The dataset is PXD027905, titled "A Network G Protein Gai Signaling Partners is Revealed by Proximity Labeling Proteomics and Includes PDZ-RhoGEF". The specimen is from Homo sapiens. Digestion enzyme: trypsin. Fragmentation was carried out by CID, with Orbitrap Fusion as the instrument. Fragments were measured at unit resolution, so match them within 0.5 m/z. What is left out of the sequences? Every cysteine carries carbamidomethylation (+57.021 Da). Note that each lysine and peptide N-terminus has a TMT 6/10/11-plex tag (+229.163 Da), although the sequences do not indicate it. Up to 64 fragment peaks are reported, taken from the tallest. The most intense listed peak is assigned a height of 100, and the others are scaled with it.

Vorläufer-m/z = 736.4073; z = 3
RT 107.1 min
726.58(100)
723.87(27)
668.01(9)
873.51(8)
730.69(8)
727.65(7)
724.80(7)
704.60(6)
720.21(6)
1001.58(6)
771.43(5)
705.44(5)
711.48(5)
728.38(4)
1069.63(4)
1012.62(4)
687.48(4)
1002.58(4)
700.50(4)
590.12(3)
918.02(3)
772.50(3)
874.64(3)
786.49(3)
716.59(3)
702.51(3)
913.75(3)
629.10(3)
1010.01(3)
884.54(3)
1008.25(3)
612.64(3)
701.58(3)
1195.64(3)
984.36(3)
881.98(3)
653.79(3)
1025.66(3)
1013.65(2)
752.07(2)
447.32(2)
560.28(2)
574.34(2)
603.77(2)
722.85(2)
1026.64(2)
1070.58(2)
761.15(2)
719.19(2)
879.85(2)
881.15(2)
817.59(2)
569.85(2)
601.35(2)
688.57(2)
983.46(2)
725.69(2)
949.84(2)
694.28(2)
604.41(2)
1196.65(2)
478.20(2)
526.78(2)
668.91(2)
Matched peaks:
y5 574.34
y6 +I 687.48
y7 +V 786.49
y8 +S 873.51
y9 +Q 1001.58
y10^2+ +H 569.85
y11 +G 1195.64
b5 700.50
b6 +A 771.43
b7 +L 884.54
b8 +Q 1012.62
b9 +G 1069.63
b11^2+ +HQ 668.01
b12^2+ +S 711.48
b14^2+ +VI 817.59
y6 iso1 688.57
y8 iso1 874.64
y9 iso1 1002.58
b8 iso1 1013.65
b9 iso1 1070.58
y11 iso1 1196.65
Proposed sequence: GDQVAALQGHQSVIQALSR, high
Modified residues: only the fixed ones
Formula: C91[13C]4H160N29[15N]O30
Calculated monoisotopic mass: 2206.2021 Da
Error: -0.9 ppm
Matched intensity: 24%
Bond coverage: 10 of 18
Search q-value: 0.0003
Protein: Calmodulin-regulated spectrin-associated protein 1 (CAMSAP1, Q5T5Y3)
Taxon: Homo sapiens
Residues whose order the peaks leave open: G1-A5, Q15-R19